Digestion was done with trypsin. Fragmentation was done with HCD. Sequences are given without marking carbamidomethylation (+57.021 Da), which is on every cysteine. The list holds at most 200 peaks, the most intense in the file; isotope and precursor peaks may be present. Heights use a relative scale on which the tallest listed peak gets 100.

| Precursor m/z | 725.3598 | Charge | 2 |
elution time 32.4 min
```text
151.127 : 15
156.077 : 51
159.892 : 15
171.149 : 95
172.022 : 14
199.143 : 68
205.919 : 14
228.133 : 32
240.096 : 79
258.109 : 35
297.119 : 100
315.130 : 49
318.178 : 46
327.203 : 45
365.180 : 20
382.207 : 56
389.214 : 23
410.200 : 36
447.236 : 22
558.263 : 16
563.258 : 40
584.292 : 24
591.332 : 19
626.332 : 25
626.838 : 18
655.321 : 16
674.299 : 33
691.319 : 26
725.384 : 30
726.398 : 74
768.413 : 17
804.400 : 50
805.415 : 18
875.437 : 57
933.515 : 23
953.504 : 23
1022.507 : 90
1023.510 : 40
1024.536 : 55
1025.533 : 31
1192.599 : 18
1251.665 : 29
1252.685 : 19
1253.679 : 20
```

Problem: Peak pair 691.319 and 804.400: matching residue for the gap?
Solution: Taking the difference yields 113.081, in agreement with leucine or isoleucine (L/I), residue mass 113.084.

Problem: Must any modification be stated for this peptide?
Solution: No, none to report.

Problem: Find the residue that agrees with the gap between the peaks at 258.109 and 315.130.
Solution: The match is glycine (G): gap 57.021, residue mass 57.021.

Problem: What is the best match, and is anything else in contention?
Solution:
1) EQGIFAIQNMNGK (prob. 99%)

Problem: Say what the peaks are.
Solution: 240.096 b(2)-H2O | 258.109 b(2) | 297.119 b(3)-H2O | 315.130 b(3) | 318.178 y(3) | 410.200 b(4)-H2O | 558.263 b(5)-NH3 | 563.258 y(5) | 674.299 y(6)-NH3 | 691.319 y(6) | 804.400 y(7) | 875.437 y(8) | 1022.507 y(9) | 1023.510 y(9) isotope | 1192.599 y(11)
Probably co-isolated: VVAGVANALAHKYH (2+, m/z 725.40): 156.077 y(1) | 199.143 b(2) | 327.203 b(4) | 447.236 y(3) | 584.292 y(4) | 768.413 y(6) | 1024.536 y(9) | 1251.665 y(12)